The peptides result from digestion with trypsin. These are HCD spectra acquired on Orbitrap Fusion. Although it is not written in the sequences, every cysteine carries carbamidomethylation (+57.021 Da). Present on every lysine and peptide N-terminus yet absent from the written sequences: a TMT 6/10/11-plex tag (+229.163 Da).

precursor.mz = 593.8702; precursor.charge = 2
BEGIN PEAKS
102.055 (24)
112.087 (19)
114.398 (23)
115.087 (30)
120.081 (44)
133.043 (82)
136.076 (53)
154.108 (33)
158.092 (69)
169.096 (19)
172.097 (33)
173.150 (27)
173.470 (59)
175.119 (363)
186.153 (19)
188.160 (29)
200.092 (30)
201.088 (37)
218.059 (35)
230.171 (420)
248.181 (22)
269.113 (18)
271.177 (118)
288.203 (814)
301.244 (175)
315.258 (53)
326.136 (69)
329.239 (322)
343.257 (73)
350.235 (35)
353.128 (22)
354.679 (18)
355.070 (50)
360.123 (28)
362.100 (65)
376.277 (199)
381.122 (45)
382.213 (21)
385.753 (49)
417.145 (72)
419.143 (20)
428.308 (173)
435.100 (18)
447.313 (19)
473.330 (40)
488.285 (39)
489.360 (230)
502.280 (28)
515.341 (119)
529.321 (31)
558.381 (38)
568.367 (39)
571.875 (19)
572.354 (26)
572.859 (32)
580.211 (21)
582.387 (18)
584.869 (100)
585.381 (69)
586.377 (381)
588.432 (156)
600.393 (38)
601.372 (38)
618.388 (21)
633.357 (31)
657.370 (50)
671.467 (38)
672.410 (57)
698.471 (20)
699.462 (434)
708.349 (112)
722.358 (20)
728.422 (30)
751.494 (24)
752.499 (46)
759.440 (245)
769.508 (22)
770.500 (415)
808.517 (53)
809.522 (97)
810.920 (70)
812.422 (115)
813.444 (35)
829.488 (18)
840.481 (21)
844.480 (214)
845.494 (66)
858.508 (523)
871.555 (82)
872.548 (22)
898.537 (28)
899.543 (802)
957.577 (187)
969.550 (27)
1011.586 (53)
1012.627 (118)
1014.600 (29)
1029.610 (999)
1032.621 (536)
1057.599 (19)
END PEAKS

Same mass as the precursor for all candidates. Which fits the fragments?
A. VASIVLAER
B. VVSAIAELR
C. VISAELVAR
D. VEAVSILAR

Option B. Matches among the b and y ions: 7 for A, 15 for B, 5 for C and 5 for D.

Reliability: 99%
Peak labels: 102.055 -> immonium E | 112.087 -> immonium R-NH3 | 158.092 -> y1-NH3 | 175.119 -> y1 | 201.088 -> int AE | 230.171 -> cleaved tag | 271.177 -> y2-NH3 | 288.203 -> y2 | 301.244 -> a1 | 329.239 -> b1 | 428.308 -> b2 | 488.285 -> y4 | 515.341 -> b3 | 558.381 -> a4 | 568.367 -> b4-H2O | 584.869 -> prec-H2O 2+ | 586.377 -> b4 | 601.372 -> y5 | 671.467 -> a5 | 672.410 -> y6 | 699.462 -> b5 | 759.440 -> y7 | 770.500 -> b6 | 858.508 -> y8 | 899.543 -> b7 | 1012.627 -> b8